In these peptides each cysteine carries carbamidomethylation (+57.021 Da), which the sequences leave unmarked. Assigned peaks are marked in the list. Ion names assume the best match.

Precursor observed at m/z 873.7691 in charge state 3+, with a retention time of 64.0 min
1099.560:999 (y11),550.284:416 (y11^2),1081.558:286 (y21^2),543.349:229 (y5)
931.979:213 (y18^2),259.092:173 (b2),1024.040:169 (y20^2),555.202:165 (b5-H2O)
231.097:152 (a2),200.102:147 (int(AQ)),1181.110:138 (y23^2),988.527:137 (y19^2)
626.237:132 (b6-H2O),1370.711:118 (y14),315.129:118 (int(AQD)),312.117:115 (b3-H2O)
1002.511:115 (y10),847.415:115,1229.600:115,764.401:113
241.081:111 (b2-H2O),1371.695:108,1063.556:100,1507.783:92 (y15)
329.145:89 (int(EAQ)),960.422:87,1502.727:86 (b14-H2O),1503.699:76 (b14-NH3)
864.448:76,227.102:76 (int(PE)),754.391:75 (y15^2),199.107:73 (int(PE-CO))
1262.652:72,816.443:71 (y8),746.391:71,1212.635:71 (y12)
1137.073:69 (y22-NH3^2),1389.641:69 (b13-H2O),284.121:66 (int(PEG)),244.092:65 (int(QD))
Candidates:
1. EEAQDAINQLHGTIPEGGSEPLSVK (prob. 0.99)
Modifications: none
Calculated monoisotopic mass: 2618.2824 Da
Precursor error: +1.2 ppm
Explained intensity: 85%
Bonds covered: 12 of 24
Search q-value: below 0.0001
Neutral mass: 2618.285 Da

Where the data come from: The sample is from Nasonia vitripennis. Proteolysis was carried out with trypsin. Instrument for these spectra: Q Exactive HF.